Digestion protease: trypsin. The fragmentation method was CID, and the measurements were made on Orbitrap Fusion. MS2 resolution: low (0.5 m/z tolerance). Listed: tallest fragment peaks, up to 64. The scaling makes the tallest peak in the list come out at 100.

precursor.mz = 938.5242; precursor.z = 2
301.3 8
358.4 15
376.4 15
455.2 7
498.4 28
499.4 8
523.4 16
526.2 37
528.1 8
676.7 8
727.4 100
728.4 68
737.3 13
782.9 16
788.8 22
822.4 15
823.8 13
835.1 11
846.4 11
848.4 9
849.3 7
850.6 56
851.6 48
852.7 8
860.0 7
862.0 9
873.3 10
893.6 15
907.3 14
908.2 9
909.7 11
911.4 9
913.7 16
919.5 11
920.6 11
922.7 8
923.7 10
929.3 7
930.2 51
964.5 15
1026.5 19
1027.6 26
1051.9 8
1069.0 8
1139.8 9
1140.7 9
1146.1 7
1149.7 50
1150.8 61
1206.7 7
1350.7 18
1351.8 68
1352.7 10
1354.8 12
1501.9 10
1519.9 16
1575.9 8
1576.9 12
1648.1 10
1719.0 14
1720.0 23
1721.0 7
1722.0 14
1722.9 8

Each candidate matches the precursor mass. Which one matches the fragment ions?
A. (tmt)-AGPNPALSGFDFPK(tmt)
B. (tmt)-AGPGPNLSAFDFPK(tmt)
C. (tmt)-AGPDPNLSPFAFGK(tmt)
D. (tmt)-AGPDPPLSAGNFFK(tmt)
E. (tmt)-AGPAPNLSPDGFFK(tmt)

Best fit: E
Matches (b and y ions) = 10 for A, 7 for B, 6 for C, 9 for D and 16 for E.

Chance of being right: 99%
Peak identities:
b1: 301.3
b2: 358.4
y1: 376.4
b3: 455.2
a4: 498.4
y2: 523.4
b4: 526.2
y4: 727.4
b6: 737.3
y13^2: 788.8
b7: 850.6
b8-H2O: 919.5
b8-NH3: 920.6
y6-NH3: 922.7
y7: 1026.5
y8: 1139.8
b10: 1149.7
b11: 1206.7
y10: 1350.7
y12-NH3: 1501.9
y13: 1575.9